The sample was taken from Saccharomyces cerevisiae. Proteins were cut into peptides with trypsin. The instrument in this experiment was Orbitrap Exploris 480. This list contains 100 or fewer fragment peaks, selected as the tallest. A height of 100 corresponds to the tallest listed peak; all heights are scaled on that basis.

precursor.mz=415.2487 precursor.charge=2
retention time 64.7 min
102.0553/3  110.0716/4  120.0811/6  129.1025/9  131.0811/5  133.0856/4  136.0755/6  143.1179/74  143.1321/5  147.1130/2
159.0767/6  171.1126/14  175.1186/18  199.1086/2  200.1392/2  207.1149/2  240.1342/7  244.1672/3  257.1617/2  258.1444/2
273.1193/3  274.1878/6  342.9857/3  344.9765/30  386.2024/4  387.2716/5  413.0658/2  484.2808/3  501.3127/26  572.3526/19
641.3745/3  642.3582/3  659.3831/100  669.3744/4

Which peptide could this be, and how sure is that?
GLSANLVR (99%)

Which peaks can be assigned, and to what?
131.0811: int SA-CO | 143.1179: a2 | 159.0767: int SA | 171.1126: b2 | 175.1186: y1 | 240.1342: b3-H2O | 257.1617: y2-NH3 | 258.1444: b3 | 273.1193: int SAN | 274.1878: y2 | 386.2024: int LSAN | 387.2716: y3 | 501.3127: y4 | 572.3526: y5 | 641.3745: y6-H2O | 642.3582: y6-NH3 | 659.3831: y6

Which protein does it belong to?
Mitochondrial FAD carrier protein FLX1 (FLX1, P40464), residues 285 to 292.